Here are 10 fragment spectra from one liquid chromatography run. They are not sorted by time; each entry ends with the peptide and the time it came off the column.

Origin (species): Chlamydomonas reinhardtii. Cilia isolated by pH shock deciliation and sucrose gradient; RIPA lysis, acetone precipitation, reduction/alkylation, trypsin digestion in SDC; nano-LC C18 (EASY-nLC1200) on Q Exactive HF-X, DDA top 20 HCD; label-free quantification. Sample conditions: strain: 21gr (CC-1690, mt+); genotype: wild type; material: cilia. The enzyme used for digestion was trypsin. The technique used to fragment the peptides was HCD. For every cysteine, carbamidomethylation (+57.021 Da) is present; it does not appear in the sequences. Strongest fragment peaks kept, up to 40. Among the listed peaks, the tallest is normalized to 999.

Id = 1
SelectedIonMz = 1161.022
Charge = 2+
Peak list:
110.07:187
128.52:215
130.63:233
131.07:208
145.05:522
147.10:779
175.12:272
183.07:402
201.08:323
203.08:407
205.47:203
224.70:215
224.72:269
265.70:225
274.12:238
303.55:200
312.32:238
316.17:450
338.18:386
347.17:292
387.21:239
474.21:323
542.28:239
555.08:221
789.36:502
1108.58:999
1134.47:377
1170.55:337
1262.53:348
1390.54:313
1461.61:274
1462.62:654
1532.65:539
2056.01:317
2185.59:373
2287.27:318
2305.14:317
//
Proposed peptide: MALAECLAAQQDTEGAEGHYR
Confidence: very strong, 99%
Fragment assignments: 110.07 H immonium | 175.12 y1 | 203.08 b2 | 316.17 b3 | 338.18 y2 | 387.21 b4 | 789.36 b7 | 1134.47 y10 | 1170.55 b11-NH3 | 1262.53 y11 | 1461.61 y13 | 1532.65 b14
Elution time: 84.1 minutes

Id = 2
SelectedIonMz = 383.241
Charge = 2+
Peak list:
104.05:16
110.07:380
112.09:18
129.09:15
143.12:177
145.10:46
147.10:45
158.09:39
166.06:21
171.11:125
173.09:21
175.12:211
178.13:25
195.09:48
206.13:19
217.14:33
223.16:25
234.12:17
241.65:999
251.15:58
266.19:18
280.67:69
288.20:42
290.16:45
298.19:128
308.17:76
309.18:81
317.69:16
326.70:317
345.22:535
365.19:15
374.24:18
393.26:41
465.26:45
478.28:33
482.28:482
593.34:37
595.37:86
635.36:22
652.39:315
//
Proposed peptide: LGLHGLR
Confidence: very strong, 99%
Fragment assignments: 110.07 H immonium | 112.09 R-NH3 immonium | 143.12 a2 | 158.09 y1-NH3 | 171.11 b2 | 175.12 y1 | 195.09 HG internal | 223.16 LH-CO internal | 241.65 y4++ | 251.15 LH internal | 266.19 b3-H2O | 288.20 y2 | 298.19 y5++ | 308.17 GLH internal | 326.70 y6++ | 345.22 y3 | 365.19 GLHG internal | 374.24 parent-H2O++ | 465.26 y4-NH3 | 478.28 b5 | 482.28 y4 | 595.37 y5 | 635.36 y6-NH3 | 652.39 y6
Elution time: 18.5 minutes

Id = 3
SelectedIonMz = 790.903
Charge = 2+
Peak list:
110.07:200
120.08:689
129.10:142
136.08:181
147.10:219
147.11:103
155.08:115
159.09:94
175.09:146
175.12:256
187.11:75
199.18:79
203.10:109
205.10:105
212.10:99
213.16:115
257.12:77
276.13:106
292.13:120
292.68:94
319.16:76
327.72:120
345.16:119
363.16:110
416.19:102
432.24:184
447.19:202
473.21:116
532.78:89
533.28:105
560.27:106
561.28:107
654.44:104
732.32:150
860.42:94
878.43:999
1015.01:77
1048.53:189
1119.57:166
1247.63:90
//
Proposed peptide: VSFGAAGIPGYEIGDK
Confidence: very strong, 99%
Fragment assignments: 120.08 F immonium | 129.10 y1-H2O | 136.08 Y immonium | 147.11 y1 | 155.08 PG internal | 187.11 b2 | 205.10 FG internal | 257.12 GAAG internal | 276.13 FGA internal | 292.13 SFG internal | 319.16 y3 | 363.16 SFGA internal | 432.24 y4 | 447.19 PGYE internal | 560.27 PGYEI internal | 561.28 y5 | 860.42 y8-H2O | 878.43 y8 | 1048.53 y10 | 1119.57 y11 | 1247.63 y13
Elution time: 110.0 minutes

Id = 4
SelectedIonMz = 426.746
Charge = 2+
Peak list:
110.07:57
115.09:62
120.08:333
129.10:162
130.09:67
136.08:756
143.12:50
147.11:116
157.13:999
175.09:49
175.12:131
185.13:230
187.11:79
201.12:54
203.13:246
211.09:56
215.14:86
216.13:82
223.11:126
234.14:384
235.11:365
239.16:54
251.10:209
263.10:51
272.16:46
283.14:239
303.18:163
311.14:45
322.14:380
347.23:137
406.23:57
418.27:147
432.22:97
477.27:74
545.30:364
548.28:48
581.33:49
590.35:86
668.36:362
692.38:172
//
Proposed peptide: ALSYALSK
Confidence: very strong, 99%
Fragment assignments: 129.10 y1-H2O | 130.09 y1-NH3 | 136.08 Y immonium | 147.11 y1 | 157.13 a2 | 185.13 b2 | 201.12 y4-NH3++ | 216.13 y2-H2O | 223.11 SY-CO internal | 234.14 y2 | 235.11 YA internal | 251.10 SY internal | 272.16 b3 | 322.14 SYA internal | 347.23 y3 | 418.27 y4 | 581.33 y5 | 668.36 y6
Elution time: 27.2 minutes

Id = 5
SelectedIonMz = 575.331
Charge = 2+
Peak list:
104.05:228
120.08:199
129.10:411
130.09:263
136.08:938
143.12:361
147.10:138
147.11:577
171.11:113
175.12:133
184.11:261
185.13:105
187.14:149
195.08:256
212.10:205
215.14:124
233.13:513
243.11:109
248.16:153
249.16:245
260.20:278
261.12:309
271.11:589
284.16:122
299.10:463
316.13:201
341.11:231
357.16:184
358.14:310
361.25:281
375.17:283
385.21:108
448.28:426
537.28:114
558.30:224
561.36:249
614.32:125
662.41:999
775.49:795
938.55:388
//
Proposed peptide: NPYLTLSTLK
Confidence: very strong, 99%
Fragment assignments: 129.10 y1-H2O | 130.09 y1-NH3 | 136.08 Y immonium | 147.11 y1 | 184.11 a2 | 187.14 LT-CO internal | 195.08 b2-NH3 | 212.10 b2 | 215.14 LT internal | 233.13 PY-CO internal | 260.20 y2 | 261.12 PY internal | 357.16 b3-H2O | 358.14 b3-NH3 | 361.25 y3 | 375.17 b3 | 448.28 y4 | 561.36 y5 | 662.41 y6 | 775.49 y7 | 938.55 y8
Elution time: 96.9 minutes

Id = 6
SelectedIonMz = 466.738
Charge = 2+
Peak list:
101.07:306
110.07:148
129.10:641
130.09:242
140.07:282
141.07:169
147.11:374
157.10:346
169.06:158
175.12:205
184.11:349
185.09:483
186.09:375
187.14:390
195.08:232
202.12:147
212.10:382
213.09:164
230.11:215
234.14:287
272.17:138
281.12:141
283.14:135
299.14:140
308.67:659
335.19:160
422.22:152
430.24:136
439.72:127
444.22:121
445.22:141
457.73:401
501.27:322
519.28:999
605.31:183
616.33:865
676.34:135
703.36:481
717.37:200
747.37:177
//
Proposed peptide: QTSPPSTSK
Confidence: very strong, 99%
Fragment assignments: 101.07 a1 | 129.10 y1-H2O | 130.09 y1-NH3 | 147.11 y1 | 157.10 SP-CO internal | 185.09 SP internal | 202.12 a2 | 212.10 b2-H2O | 213.09 b2-NH3 | 230.11 b2 | 234.14 y2 | 299.14 b3-H2O | 308.67 y6++ | 335.19 y3 | 422.22 y4 | 457.73 parent-H2O++ | 519.28 y5 | 616.33 y6 | 703.36 y7
Elution time: 3.0 minutes

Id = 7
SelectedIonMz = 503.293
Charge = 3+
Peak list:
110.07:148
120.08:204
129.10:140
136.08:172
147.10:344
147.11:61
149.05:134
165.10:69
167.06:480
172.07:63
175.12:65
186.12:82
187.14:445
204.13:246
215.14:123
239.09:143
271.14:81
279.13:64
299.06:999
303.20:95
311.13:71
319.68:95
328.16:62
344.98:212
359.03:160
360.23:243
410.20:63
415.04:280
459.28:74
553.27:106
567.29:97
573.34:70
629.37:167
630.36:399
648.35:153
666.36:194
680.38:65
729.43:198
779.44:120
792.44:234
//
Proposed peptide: VSQHTLIVGNVGVGK
Confidence: very strong, 99%
Fragment assignments: 110.07 H immonium | 129.10 y1-H2O | 147.11 y1 | 186.12 y2-H2O | 204.13 y2 | 271.14 VGN internal | 303.20 y3 | 328.16 GNVG internal | 360.23 y4 | 553.27 b5 | 573.34 y6 | 630.36 y7 | 648.35 b6-H2O | 666.36 b6 | 729.43 y8 | 779.44 b7
Elution time: 58.2 minutes

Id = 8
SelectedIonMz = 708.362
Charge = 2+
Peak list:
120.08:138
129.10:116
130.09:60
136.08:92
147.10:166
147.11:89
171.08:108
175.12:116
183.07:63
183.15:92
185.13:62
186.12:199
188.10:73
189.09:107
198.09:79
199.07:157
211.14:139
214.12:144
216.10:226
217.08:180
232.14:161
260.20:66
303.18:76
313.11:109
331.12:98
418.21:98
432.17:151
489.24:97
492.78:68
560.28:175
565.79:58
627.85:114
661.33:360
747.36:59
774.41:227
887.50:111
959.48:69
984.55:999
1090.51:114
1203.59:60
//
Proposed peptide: DTNTPLLTAAGEGR
Confidence: very strong, 99%
Fragment assignments: 175.12 y1 | 183.15 PL-CO internal | 188.10 TN-CO internal | 189.09 a2 | 198.09 TN-H2O internal | 199.07 b2-H2O | 211.14 PL internal | 216.10 TN internal | 217.08 b2 | 232.14 y2 | 313.11 b3-H2O | 331.12 b3 | 418.21 y4 | 432.17 b4 | 489.24 y5 | 492.78 y10++ | 560.28 y6 | 661.33 y7 | 774.41 y8 | 887.50 y9 | 984.55 y10
Elution time: 62.7 minutes

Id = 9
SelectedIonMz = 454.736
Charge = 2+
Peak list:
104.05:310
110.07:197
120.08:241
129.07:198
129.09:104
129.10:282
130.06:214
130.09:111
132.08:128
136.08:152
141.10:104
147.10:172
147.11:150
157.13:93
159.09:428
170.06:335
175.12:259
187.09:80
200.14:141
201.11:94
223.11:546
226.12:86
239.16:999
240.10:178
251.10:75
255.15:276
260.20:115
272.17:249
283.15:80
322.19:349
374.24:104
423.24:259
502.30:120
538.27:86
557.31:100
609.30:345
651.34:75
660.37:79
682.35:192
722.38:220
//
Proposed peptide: WLADFTR
Confidence: very strong, 99%
Fragment assignments: 120.08 F immonium | 159.09 W immonium | 175.12 y1 | 272.17 a2 | 423.24 y3 | 538.27 y4 | 609.30 y5 | 722.38 y6
Elution time: 77.2 minutes

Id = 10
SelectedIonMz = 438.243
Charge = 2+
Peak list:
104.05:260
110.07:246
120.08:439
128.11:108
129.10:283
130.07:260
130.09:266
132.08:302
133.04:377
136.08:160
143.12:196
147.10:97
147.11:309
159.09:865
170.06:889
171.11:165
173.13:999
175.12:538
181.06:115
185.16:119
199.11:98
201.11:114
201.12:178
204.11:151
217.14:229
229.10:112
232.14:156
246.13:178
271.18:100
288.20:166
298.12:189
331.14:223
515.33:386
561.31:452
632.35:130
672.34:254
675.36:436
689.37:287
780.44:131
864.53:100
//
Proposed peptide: SLCGLLGR
Confidence: strong, 95%
Fragment assignments: 133.04 C(cam) immonium | 173.13 a2 | 175.12 y1 | 201.12 b2 | 232.14 y2 | 331.14 LCG internal | 515.33 y5 | 675.36 y6
Elution time: 64.1 minutes